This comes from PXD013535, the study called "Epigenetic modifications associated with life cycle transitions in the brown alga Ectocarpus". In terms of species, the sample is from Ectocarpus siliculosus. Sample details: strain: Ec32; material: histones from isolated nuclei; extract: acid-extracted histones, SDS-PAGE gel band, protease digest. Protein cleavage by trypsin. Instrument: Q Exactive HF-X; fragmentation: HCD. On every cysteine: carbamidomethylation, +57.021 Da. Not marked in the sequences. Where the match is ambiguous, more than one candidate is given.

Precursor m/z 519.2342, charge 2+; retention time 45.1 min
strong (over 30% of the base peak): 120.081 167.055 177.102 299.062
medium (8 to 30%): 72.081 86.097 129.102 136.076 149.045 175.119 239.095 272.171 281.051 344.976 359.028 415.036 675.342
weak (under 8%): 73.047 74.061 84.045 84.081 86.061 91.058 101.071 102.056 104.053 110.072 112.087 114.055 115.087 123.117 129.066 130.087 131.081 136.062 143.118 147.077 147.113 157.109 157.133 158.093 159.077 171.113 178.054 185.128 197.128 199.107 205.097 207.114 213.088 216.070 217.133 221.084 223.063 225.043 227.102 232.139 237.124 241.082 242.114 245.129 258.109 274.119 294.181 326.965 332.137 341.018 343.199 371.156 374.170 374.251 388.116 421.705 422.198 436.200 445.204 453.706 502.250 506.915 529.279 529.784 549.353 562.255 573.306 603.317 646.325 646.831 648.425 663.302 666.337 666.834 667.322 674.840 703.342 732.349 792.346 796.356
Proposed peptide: [Acetyl]-AQEM[Oxidation]PEFK [90%]
Formula: C45H68N10O16S | Calculated monoisotopic mass: 1036.4535 Da | Precursor error: +0.3 ppm | Share of listed intensity explained: 18% | Protein match: GTP-binding nuclear protein (RAN, D7G7A6) | Position in protein: 2-9 | Neutral mass: 1036.454 Da
Fragment matches: y1 +K at 147.11, y2 +F at 294.18, y6 at 796.36, b1 +[Acetyl]-A at 114.06, b2 +Q at 242.11, b3 +E at 371.16, y1-18 at 129.10, y1-17 at 130.09, y5-64 at 603.32, y7-18^2 at 453.71, a1 at 86.06, imm(E-18) at 84.05, imm(K-17) at 84.08, imm(Q) at 101.07, imm(E) at 102.06, imm(M) at 104.05, imm(F) at 120.08